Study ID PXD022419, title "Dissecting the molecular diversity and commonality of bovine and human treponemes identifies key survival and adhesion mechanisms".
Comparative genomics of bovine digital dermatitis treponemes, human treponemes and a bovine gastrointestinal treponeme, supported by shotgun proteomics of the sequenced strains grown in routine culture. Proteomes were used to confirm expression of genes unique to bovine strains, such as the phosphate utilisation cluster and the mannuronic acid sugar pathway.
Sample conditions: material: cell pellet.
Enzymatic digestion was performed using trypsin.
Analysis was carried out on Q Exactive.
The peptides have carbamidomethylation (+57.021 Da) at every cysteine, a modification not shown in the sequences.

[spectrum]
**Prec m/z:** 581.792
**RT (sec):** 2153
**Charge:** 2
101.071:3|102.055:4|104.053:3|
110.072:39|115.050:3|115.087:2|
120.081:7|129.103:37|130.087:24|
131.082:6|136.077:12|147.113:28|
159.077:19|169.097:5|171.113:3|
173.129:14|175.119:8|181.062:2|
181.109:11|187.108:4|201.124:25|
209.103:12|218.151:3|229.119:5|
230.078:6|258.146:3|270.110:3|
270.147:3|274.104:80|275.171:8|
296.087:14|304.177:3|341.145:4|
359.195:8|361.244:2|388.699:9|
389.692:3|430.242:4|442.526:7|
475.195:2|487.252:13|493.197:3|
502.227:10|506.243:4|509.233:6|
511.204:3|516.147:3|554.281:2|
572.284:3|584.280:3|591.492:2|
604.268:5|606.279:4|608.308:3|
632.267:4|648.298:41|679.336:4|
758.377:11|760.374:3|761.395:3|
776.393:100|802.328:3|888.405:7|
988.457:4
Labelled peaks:
- 147.11: y1 +K
- 218.15: y2 +A
- 275.17: y3 +G
- 509.23: y5 +PD[+21.9819]
- 608.31: y6 +V
- 679.34: y7 +A
- 776.39: y8 +P
- 388.70: y8 2+
- 159.08: b2 +TG
- 274.10: b3 +D
- 888.41: b9
- 129.10: y1-H2O
- 130.09: y1-NH3
- 201.12: y2-NH3
- 258.15: y3-NH3
- 758.38: y8-H2O
- 131.08: a2
- 169.10: PA internal
- 171.11: AV internal
- 229.12: DI internal
- 502.23: PAVPD[+21.9819] internal
Potential peptides:
  TGDIPAVPDGAK + a sodium ion in place of a proton (+21.982 Da) (site open) [0.90]